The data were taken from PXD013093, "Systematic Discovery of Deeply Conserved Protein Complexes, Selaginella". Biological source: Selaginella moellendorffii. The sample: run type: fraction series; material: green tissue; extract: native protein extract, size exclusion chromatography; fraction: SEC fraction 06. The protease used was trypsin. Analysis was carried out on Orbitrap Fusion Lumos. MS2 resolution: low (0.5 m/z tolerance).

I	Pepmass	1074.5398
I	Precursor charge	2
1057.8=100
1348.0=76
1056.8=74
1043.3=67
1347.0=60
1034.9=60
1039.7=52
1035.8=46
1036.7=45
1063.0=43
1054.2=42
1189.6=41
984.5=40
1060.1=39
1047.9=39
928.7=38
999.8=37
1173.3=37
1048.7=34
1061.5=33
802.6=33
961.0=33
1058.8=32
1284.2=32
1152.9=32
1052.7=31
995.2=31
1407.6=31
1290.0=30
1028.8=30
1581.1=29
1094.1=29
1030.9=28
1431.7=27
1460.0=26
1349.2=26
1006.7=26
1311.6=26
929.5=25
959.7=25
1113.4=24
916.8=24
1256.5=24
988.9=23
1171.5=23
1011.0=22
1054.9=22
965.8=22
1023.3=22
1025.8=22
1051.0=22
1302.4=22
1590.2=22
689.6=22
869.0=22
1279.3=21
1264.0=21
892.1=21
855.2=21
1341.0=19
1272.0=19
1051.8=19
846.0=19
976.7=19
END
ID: DFVDVLLGENSELNDVEIK - 0.90
PTMs: none; Molecular formula: C94H150N22O35; Mass error: +0.8 ppm; Intensity explained: 13%; Observed mass: 2147.065 Da
Annotation:
  959.7 y8
  1290.0 y11
  1347.0 y12
  1460.0 y13
  689.6 b6
  802.6 b7
  1189.6 b11
  1431.7 b13